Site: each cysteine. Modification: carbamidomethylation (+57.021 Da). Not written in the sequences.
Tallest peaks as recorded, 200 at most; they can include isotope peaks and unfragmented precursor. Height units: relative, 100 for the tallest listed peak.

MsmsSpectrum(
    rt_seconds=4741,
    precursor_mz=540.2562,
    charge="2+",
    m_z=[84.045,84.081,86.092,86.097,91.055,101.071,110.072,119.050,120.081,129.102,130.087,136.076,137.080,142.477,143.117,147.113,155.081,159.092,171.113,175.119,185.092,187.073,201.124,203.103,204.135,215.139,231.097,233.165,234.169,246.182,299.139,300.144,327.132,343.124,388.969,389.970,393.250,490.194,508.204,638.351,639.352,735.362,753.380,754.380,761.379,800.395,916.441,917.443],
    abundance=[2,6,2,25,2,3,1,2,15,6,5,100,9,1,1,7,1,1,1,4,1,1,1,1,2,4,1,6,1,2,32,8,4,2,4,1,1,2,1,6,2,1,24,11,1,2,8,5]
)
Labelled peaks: y(1) +K at 147.11; y(2) +V at 246.18; y(3) +F at 393.25; y(6) +GST at 638.35; y(7) +D at 753.38; y(8) +Y at 916.44; b(2) +YY at 327.13; y(1)-H2O at 129.10; y(1)-NH3 at 130.09; y(7)-H2O at 735.36; a(2) at 299.14; immonium K-NH3 at 84.08; immonium F at 120.08; immonium Y at 136.08; immonium Y M+1 at 137.08; a(2) M+1 at 300.14; y(6) M+1 at 639.35; y(7) M+1 at 754.38; y(8) M+1 at 917.44
Likeliest peptide: YYDGSTFVK (confidence 99%)
Mods: none
Calculated mass: 1078.4971 Da
Mass error: +0.7 ppm
Share of listed intensity explained: 76%
Cleavages seen: 6 of 8
Protein: N-acetyl-gamma-glutamyl-phosphate reductase, urea cycle (AGPR, B8BUF7)
Position in protein: 271-279
Order taken from the database: G4-T6

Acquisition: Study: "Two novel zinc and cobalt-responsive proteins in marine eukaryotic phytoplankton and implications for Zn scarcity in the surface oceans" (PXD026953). Recorded for this sample: organism: Thalassiosira pseudonana; strain: CCMP1335; material: whole cells; treatment: zinc added (no cobalt); time: log phase; medium: EDTA-buffered trace metal seawater medium. Digestion: trypsin. Instrument of acquisition: Q Exactive.